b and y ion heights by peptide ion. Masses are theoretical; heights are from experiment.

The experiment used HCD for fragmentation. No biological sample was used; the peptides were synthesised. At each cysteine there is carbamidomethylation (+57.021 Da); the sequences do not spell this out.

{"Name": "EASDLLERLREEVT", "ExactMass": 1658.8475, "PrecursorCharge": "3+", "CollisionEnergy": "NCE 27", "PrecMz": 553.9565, "mz": [120.0655, 201.0870, 219.1339, 451.7563, 516.2776, 572.8196, 629.3617, 656.8464, 686.8752, 721.3677, 730.3912, 765.9097, 770.9019], "intensity": [483, 46, 34, 46, 172, 460, 414, 23, 379, 92, 1000, 149, 69], "ann": ["y1", "b2", "y2", "y7++", "y8++", "y9++", "y10++", "b11++", "y11++", "b12++", "y12++", "y13++", "b13++"]}

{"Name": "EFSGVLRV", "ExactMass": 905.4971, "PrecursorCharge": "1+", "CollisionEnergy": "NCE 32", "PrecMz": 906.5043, "mz": [274.1874, 277.1183, 421.1718, 520.2402, 543.3613, 630.3933, 633.3243, 777.4617, 789.4254], "intensity": [140, 120, 320, 440, 80, 110, 180, 1000, 850], "ann": ["y2", "b2", "b4", "b5", "y5", "y6", "b6", "y7", "b7"]}

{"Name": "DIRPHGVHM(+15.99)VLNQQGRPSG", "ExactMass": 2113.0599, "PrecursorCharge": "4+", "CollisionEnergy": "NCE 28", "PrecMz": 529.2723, "mz": [163.0713, 260.1241, 301.1562, 353.8433, 365.1855, 386.8661, 416.2252, 424.5608, 456.7436, 462.5751, 473.2467, 499.2527, 505.2613, 530.2613, 547.9474, 579.7955, 601.3052, 618.9883, 619.3311, 636.3375, 680.3499, 693.3589, 729.3638, 757.3882, 843.4067], "intensity": [14, 87, 58, 174, 58, 290, 43, 159, 116, 377, 1000, 29, 406, 420, 58, 536, 449, 72, 101, 362, 58, 536, 116, 232, 87], "ann": ["y2", "y3", "y6++", "b9+++", "y7++", "b10+++", "y4", "b11+++", "b8++", "b12+++", "y5", "y14+++", "b13+++", "b9++", "b14+++", "b10++", "y6", "b16+++", "b5", "b11++", "b18+++", "b12++", "y7", "b13++", "y8"]}

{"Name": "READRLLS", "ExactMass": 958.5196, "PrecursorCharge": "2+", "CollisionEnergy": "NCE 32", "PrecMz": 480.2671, "mz": [106.0499, 219.1339, 286.1510, 314.6617, 371.2037, 427.7458, 472.2150, 488.3191, 674.3832, 803.4258], "intensity": [109, 207, 98, 1000, 478, 957, 326, 620, 402, 554], "ann": ["y1", "y2", "b2", "b5++", "b6++", "b7++", "b4", "y4", "y6", "y7"]}

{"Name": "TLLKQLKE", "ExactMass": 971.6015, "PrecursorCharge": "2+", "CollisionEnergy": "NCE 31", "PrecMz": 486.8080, "mz": [148.0604, 215.1390, 276.1554, 323.2001, 328.2231, 379.7422, 389.2395, 436.2842, 456.3181, 517.2980, 584.3766, 645.3930, 697.4607, 758.4771, 871.5612], "intensity": [210, 790, 270, 40, 60, 220, 100, 200, 30, 200, 180, 510, 230, 1000, 40], "ann": ["y1", "b2", "y2", "y5++", "b3", "y6++", "y3", "y7++", "b4", "y4", "b5", "y5", "b6", "y6", "y7"]}

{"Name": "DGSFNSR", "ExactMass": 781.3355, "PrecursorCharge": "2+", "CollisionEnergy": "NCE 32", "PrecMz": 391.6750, "mz": [173.0557, 175.1190, 260.0877, 262.1510, 376.1939, 523.2623, 610.2944, 667.3158], "intensity": [450, 490, 60, 250, 1000, 780, 630, 260], "ann": ["b2", "y1", "b3", "y2", "y3", "y4", "y5", "y6"]}